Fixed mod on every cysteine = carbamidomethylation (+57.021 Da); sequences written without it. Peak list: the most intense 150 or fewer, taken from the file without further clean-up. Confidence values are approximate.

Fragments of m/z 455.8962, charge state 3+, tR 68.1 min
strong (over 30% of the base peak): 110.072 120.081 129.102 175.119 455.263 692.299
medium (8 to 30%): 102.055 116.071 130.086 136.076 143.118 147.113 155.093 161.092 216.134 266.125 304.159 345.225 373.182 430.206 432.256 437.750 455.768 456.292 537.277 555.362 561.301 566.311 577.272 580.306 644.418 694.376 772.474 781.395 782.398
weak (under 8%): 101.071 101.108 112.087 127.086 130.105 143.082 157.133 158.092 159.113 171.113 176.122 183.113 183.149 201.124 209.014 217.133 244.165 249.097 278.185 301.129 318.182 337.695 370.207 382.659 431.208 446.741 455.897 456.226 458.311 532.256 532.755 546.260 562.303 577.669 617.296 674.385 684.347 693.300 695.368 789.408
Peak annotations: 101.108 is imm. K, 102.055 is imm. E, 112.087 is imm. R-NH3, 120.081 is imm. F, 158.092 is y1-NH3, 175.119 is y1, 176.122 is y1+i, 304.159 is y2, 337.695 is y5²⁺, 373.182 is b3, 430.206 is b4, 431.208 is b4+i, 432.256 is y3, 455.897 is p³⁺, 561.301 is y4, 562.303 is y4+i, 577.272 is b5, 674.385 is y5, 692.299 is b6, 693.300 is b6+i, 789.408 is y6
Putative peptide: RTDGFDLEKER
Confidence: very high
Elemental formula: C57H92N18O21
Bonds covered: 8 of 10
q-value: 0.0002
Organism: Caenorhabditis elegans
Precursor neutral mass: 1364.667 Da
Residues whose order the peaks leave open: R1-D3

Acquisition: The sample was sourced from Caenorhabditis elegans. The study asks how C. elegans encodes a learned salt concentration, and seeks neuronal targets of the kinase PKC-1. Neuron-specific proteins were biotinylated by pan-neuronal TurboID and enriched with streptavidin. Total and phosphopeptide profiles were then compared between pkc-1 loss-of-function mutants and worms expressing gain-of-function pkc-1 pan-neuronally, in triplicate. Proteolysis was carried out with trypsin. MS instrument: Q Exactive HF | fragmentation: HCD.